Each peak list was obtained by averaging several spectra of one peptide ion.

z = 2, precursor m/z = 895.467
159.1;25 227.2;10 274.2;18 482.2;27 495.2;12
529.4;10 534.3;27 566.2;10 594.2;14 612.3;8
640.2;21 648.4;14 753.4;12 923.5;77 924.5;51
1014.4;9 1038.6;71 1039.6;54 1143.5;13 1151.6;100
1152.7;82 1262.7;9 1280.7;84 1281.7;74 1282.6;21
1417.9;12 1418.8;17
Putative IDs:
  WGEHELDYLLFIVR [0.99]
Monoisotopic mass: 1788.9199 Da
Peak annotations:
* 274.2 = y2
* 482.2 = a4
* 534.3 = y4
* 923.5 = y7
* 924.5 = y7 M+1
* 1038.6 = y8
* 1039.6 = y8 M+1
* 1143.5 = b9
* 1151.6 = y9
* 1152.7 = y9 M+1
* 1262.7 = y10-H2O
* 1280.7 = y10
* 1281.7 = y10 M+1
* 1417.9 = y11

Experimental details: The biological material was derived from Zea mays. Fragmentation method: HCD. Fragment m/z values are accurate only to about 0.5.